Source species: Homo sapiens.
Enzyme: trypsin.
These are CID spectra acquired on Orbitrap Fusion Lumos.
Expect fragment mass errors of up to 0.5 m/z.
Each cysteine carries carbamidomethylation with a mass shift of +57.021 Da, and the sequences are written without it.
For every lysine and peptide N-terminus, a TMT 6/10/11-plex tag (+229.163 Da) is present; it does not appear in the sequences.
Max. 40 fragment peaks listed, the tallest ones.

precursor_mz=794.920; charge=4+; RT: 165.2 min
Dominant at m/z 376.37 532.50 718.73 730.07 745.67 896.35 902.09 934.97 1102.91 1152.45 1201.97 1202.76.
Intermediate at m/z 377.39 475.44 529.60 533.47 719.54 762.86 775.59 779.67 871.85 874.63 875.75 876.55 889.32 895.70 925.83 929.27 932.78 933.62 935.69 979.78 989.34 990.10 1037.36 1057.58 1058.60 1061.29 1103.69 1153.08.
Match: QYYEMLYNTADELLNLVVDQGVK (high)
Formula: C138[13C]8H228N30[15N]2O44S; Calculated monoisotopic mass: 3175.6517 Da; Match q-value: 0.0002; Protein's organism: Homo sapiens
Assignments: 376.37 (y1), 377.39 (y1+i), 475.44 (y2), 529.60 (b6^2), 532.50 (y3), 533.47 (y3+i), 775.59 (y5), 871.85 (y14^2), 874.63 (y6), 932.78 (b13^2), 989.34 (b14^2), 1037.36 (b15-H2O^2), 1057.58 (b6), 1058.60 (b6+i), 1102.91 (b16^2), 1152.45 (b17^2), 1201.97 (b18^2)